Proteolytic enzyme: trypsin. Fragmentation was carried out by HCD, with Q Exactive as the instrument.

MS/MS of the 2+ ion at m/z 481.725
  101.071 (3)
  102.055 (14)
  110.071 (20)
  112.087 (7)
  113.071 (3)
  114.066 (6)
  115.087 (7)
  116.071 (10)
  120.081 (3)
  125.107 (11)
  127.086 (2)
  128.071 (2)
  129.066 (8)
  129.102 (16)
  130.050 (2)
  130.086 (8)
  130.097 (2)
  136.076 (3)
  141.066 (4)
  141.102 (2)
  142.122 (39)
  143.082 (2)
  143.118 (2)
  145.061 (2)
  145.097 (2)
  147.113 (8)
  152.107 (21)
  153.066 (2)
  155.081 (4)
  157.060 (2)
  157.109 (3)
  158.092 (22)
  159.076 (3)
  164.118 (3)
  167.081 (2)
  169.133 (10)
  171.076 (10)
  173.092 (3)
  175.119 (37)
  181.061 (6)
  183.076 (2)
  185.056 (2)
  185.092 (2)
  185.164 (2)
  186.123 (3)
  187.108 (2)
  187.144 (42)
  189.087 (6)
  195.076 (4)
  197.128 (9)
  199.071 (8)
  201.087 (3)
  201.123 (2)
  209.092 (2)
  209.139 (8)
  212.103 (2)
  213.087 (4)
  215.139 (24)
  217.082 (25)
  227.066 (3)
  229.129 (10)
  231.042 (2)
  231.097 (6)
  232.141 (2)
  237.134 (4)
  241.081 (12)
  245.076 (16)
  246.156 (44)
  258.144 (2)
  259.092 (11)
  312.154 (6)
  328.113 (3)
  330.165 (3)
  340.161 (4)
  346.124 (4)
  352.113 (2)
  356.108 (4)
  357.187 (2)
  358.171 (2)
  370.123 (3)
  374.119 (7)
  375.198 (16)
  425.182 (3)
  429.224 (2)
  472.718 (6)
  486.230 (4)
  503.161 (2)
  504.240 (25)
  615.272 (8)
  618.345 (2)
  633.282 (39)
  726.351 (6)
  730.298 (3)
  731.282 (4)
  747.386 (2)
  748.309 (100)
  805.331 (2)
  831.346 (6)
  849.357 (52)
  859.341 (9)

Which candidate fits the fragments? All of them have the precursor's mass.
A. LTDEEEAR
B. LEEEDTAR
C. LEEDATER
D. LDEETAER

A, LTDEEEAR.

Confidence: 0.99
Matched peaks:
m/z 748.309: y6
m/z 849.357: y7
m/z 246.156: y2
m/z 187.144: a2
m/z 633.282: y5
m/z 175.119: y1
m/z 217.082: internal-TD
m/z 504.240: y4
m/z 215.139: b2
m/z 158.092: y1-NH3
m/z 375.198: y3
m/z 245.076: internal-DE
m/z 102.055: immonium E
m/z 241.081: internal-EE-H2O
m/z 259.092: internal-EE
m/z 229.129: y2-NH3
m/z 197.128: b2-H2O
m/z 199.071: internal-TD-H2O
m/z 615.272: y5-H2O
m/z 112.087: immonium R-NH3
m/z 374.119: internal-DEE
m/z 472.718: parent-H2O^2
m/z 831.346: y7-H2O
m/z 189.087: internal-TD-CO
m/z 312.154: b3-H2O
m/z 231.097: internal-EE-CO
m/z 731.282: y6-NH3
m/z 346.124: internal-TDE
m/z 486.230: y4-H2O
m/z 356.108: internal-DEE-H2O
m/z 425.182: y7^2
m/z 328.113: internal-TDE-H2O
m/z 173.092: internal-EA-CO
m/z 201.087: internal-EA
m/z 730.298: y6-H2O
m/z 227.066: internal-DE-H2O
m/z 157.109: y1-H2O
m/z 330.165: b3
m/z 183.076: internal-EA-H2O
m/z 357.187: y3-H2O
m/z 503.161: internal-DEEE
m/z 358.171: y3-NH3